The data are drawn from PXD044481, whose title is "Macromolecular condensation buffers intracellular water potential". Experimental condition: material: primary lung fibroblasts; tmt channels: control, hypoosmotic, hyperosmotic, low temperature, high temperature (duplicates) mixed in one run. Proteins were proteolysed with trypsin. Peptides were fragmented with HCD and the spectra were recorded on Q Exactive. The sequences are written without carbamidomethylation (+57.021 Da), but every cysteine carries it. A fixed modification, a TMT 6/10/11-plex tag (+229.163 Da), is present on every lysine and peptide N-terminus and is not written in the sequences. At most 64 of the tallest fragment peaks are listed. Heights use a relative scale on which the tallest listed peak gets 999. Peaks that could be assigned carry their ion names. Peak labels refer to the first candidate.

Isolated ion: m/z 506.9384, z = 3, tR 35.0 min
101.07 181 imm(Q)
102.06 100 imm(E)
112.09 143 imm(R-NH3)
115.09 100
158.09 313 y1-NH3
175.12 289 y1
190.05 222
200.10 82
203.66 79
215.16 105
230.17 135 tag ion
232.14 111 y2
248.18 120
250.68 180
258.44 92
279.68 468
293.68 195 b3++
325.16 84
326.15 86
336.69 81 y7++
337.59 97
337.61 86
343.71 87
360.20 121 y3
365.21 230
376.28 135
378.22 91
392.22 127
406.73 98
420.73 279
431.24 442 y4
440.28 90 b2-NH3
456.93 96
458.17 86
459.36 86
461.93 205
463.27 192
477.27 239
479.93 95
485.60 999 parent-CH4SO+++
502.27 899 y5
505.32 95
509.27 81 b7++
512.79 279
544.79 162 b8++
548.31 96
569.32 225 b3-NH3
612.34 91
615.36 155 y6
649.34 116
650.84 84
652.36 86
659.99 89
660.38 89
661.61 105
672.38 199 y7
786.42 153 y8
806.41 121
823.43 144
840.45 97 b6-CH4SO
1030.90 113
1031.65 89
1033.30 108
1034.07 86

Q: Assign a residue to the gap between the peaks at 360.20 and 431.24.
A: Measured gap 71.04 versus residue mass 71.04: a match to alanine (A).

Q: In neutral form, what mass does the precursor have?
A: 1517.793 Da, found by subtracting 1.00728 from the m/z and multiplying the difference by 3.

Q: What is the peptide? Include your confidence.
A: {"RAEM[+15.9949]NGLAAQGR": "near certain, 99%"}

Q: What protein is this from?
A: Fructose-bisphosphate aldolase C (Aldoc, P05063), residues 331 to 342.